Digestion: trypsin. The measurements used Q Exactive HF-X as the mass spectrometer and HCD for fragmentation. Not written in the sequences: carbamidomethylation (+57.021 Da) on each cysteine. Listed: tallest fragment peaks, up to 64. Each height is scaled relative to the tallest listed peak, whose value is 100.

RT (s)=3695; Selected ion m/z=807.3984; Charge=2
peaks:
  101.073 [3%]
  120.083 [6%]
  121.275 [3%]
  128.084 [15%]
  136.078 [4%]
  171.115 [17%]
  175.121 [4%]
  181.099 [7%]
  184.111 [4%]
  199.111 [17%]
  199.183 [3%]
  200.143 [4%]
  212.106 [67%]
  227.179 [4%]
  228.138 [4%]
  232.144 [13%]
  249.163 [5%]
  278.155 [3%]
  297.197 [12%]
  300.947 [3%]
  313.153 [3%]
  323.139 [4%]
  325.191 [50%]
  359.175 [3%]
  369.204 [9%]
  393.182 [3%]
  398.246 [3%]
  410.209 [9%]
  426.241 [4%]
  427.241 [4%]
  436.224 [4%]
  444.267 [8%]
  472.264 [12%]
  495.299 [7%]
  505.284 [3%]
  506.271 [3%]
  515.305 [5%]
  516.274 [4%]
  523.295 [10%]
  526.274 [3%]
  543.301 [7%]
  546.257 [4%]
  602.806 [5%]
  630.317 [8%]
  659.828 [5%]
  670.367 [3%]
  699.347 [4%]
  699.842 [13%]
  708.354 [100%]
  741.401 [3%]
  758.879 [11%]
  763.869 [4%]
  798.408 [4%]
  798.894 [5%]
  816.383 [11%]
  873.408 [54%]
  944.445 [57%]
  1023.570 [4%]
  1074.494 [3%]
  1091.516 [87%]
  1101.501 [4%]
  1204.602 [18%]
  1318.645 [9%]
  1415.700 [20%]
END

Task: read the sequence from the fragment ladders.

Precursor record: m/z 807.3984 | charge 2+ | neutral mass 1612.782 Da.

y fragments, read from the C-terminus, starting with one water and one proton (19.018):
y1 175.121: +156.103 = R
y2 232.144: +57.023 = G
y3 369.204: +137.060 = H
y4 516.274: +147.070 = F
y5 630.317: +114.043 = N
y? 816.383: +186.066 = possibly W, or A + D, or E + G (order not shown)
y? 873.408: +57.025 = G
y? 944.445: +71.037 = A
y? 1091.516: +147.071 = F
y? 1204.602: +113.086 = L/I
y? 1318.645: +114.043 = N
y? 1415.700: +97.055 = P
The gap from the last y ion to the whole peptide (MH+) is 198.09, which corresponds to possibly P + T (order not shown)

b series, N-terminal residue first, counted from a proton (1.007):
b2 199.111: +198.104 = possibly P + T (order not shown)
b4 410.209: +211.098 = possibly N + P (order not shown)
b5 523.295: +113.086 = L/I
b6 670.367: +147.072 = F
b7 741.401: +71.034 = A

Together the steps give {198.104}PNLFAG{186.066}NFHGR, with each open stretch written as its mass. Mass does not tell L from I, so L stands for either.

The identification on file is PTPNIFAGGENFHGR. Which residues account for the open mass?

- PT: calculated 198.100, observed 198.104
- GE: calculated 186.064, observed 186.066
Whole peptide: calculated 1612.775 Da, measured 1612.782.

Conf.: strong
Annotated peaks:
m/z 175.12: y1+ +R
m/z 232.14: y2+ +G
m/z 369.20: y3+ +H
m/z 516.27: y4+ +F
m/z 630.32: y5+ +N
m/z 816.38: y7+ +GE
m/z 873.41: y8+ +G
m/z 944.45: y9+ +A
m/z 1091.52: y10+ +F
m/z 546.26: y10++
m/z 1204.60: y11+ +I
m/z 602.81: y11++
m/z 1318.65: y12+ +N
m/z 659.83: y12++
m/z 1415.70: y13+ +P
m/z 708.35: y13++
m/z 758.88: y14++ +T
m/z 199.11: b2+ +PT
m/z 410.21: b4+ +PN
m/z 523.30: b5+ +I
m/z 670.37: b6+ +F
m/z 741.40: b7+ +A
m/z 1074.49: y10-NH3+
m/z 699.35: y13-H2O++
m/z 699.84: y13-NH3++
m/z 181.10: b2-H2O+
m/z 278.16: b3-H2O+
m/z 393.18: b4-NH3+
m/z 505.28: b5-H2O+
m/z 506.27: b5-NH3+
m/z 171.12: a2+
m/z 495.30: a5+
m/z 798.89: precursor-NH3++
m/z 184.11: internal-PN-CO
m/z 200.14: internal-NI-CO
m/z 212.11: internal-PN
m/z 228.14: internal-NI
m/z 313.15: internal-TPN
m/z 325.19: internal-PNI
m/z 426.24: internal-TPNI
m/z 472.26: internal-PNIF
m/z 543.30: internal-PNIFA
m/z 120.08: Imm-F